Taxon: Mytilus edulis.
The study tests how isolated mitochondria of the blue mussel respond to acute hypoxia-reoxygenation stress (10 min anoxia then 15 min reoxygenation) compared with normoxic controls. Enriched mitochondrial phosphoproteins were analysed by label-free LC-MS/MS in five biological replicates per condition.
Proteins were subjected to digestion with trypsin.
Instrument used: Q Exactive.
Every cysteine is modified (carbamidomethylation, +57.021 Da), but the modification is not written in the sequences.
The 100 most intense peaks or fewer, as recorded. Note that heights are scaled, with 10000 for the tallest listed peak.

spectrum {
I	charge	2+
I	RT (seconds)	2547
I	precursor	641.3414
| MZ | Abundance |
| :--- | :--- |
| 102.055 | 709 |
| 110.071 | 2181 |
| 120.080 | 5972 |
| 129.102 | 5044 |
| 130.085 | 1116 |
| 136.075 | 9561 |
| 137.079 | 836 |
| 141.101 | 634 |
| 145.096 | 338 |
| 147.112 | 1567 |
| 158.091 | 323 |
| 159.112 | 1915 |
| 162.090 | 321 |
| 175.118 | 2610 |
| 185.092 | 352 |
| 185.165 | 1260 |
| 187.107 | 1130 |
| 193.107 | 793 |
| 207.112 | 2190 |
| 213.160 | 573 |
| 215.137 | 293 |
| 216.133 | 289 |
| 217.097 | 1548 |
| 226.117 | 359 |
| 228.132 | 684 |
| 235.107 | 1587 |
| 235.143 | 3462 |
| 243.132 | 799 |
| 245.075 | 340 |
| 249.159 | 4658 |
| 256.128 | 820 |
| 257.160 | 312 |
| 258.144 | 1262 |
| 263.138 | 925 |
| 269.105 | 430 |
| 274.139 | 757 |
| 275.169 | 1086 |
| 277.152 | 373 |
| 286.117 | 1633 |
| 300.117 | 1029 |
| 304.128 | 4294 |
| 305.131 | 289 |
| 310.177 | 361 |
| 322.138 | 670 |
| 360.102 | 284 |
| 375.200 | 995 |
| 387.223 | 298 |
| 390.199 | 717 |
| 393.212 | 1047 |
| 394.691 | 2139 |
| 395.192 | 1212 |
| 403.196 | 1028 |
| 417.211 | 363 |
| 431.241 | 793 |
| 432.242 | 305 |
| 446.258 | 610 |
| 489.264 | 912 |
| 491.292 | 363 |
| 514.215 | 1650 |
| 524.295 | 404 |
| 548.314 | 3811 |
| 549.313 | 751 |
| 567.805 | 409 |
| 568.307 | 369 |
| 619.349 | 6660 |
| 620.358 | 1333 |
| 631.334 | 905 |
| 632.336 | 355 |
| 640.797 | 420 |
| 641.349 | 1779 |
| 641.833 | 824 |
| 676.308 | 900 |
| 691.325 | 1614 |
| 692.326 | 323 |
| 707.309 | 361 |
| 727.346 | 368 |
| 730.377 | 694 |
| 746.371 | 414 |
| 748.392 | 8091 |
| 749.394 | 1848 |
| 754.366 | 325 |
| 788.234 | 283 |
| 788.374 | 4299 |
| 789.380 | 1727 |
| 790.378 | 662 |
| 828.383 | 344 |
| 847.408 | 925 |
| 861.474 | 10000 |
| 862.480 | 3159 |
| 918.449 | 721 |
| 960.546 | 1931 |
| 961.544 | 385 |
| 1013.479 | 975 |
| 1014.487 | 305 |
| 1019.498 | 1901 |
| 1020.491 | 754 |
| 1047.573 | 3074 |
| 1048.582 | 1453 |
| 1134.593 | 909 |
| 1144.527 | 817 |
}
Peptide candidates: {"FSSVLEAGTSKR": 0.99}
Modifications: none; Formula: C55H92N16O19; Cleavages seen: 9 of 11; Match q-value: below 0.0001; Order not shown by the fragments: T9-K11
What each peak is: 175.118 y1 | 491.292 y4 | 548.314 y5 | 619.349 y6 | 310.177 y6 2+ | 748.392 y7 | 861.474 y8 | 431.241 y8 2+ | 960.546 y9 | 1047.573 y10 | 524.295 y10 2+ | 1134.593 y11 | 567.805 y11 2+ | 235.107 b2 | 322.138 b3 | 158.091 y1-NH3 | 730.377 y7-H2O | 217.097 b2-H2O | 304.128 b3-H2O | 403.196 b4-H2O | 207.112 a2 | 159.112 internal SV-CO | 185.165 internal VL-CO | 187.107 internal SV | 213.160 internal VL | 215.137 internal LE-CO | 216.133 internal SK | 243.132 internal LE | 256.128 internal SSV-H2O | 274.139 internal SSV | 387.223 internal SSVL | 102.055 imm(E) | 120.080 imm(F) | 305.131 b3-H2O isotope | 549.313 y5 isotope | 568.307 y11 2+ isotope | 620.358 y6 isotope | 749.394 y7 isotope | 862.480 y8 isotope | 961.544 y9 isotope | 1048.582 y10 isotope